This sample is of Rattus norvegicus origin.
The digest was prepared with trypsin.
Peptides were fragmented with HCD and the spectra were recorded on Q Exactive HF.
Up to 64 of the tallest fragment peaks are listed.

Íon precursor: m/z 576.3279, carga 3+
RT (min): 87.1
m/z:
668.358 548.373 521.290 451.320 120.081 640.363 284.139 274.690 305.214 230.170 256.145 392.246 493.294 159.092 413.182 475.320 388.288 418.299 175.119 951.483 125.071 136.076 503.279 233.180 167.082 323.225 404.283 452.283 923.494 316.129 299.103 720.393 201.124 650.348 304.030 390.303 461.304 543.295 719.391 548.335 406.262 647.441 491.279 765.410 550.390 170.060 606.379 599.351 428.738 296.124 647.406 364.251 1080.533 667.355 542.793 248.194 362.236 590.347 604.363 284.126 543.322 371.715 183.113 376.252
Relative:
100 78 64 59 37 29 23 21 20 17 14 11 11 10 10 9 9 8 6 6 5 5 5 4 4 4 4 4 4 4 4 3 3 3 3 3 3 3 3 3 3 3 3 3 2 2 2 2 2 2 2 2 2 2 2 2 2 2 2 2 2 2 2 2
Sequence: [TMTpro]-SEFPWEVPK[TMTpro], 99%
Chemical formula: C70[13C]14H125N13[15N]4O21 | Calculated monoisotopic mass: 1725.9587 Da | Intensity explained: 77% | Bond coverage: 8 of 8 | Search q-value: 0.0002 | Source protein: S-adenosylmethionine synthase isoform type-1 (Mat1a, P13444) | Organism: Rattus norvegicus | Observed mass: 1725.962 Da | Order taken from the database: none
Assignments:
m/z 120.081: imm. F
m/z 159.092: imm. W
m/z 256.145: internal PW-CO
m/z 274.690: y2 2+
m/z 284.139: internal PW
m/z 305.214: whole tag
m/z 316.129: internal WE
m/z 364.251: a1
m/z 392.246: b1
m/z 413.182: internal PWE
m/z 451.320: y1
m/z 493.294: a2
m/z 503.279: b2-H2O
m/z 521.290: b2
m/z 548.373: y2
m/z 640.363: a3
m/z 647.441: y3
m/z 650.348: b3-H2O
m/z 668.358: b3
m/z 765.410: b4
m/z 923.494: a5
m/z 951.483: b5
m/z 1080.533: b6